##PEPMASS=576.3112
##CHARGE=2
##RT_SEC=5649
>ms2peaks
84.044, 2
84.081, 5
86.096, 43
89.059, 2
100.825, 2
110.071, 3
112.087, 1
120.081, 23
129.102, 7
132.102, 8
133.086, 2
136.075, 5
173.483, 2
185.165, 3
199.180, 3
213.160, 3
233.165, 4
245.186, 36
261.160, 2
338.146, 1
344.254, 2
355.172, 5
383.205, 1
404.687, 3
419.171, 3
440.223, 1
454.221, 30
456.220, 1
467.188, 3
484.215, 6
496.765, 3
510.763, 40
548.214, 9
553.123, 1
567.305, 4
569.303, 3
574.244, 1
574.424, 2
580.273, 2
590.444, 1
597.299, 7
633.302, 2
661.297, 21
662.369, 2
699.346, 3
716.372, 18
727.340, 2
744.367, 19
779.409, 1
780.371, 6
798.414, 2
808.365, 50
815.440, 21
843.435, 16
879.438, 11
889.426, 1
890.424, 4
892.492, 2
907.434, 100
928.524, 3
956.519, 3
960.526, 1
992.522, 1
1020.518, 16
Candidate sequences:
#1 RM[+15.9949]DELFVLI: 0.99
Modified residues: oxidation on M2
Calculated monoisotopic mass: 1150.6056 Da
Precursor mass error: +1.9 ppm
Bonds covered: 6 of 8
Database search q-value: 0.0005
Residues whose order the peaks leave open: R1-D3
Annotation:
- 132.102: y1
- 245.186: y2
- 344.254: y3
- 419.171: b3
- 548.214: b4
- 661.297: b5
- 808.365: b6
- 404.687: b6++
- 907.434: b7
- 454.221: b7++
- 1020.518: b8
- 510.763: b8++
- 355.172: b3-CH4SO
- 484.215: b4-CH4SO
- 597.299: b5-CH4SO
- 744.367: b6-CH4SO
- 843.435: b7-CH4SO
- 889.426: b7-H2O
- 956.519: b8-CH4SO
- 633.302: a5
- 780.371: a6
- 879.438: a7
- 992.522: a8
- 567.305: prec-H2O++
- 185.165: internal-VL-CO
- 213.160: internal-VL
- 233.165: internal-LF-CO
- 261.160: internal-LF
- 84.044: imm. E-H2O
- 86.096: imm. L/I
- 112.087: imm. R-NH3
- 120.081: imm. F

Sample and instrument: The material is from Homo sapiens. Conditions of this sample: run type: fraction series; strain: SK-N-MC expressing HLA-A*02:01; material: cells; health: Ewing sarcoma; treatment: interferon gamma; dose: 100 IU/mL; time: 24 h; extract: HLA class I peptides (bb7.2 immunoprecipitation); fraction: 7. Note that the peptides were measured with no protease digestion. The instrument was Orbitrap Fusion, and the fragmentation method was HCD.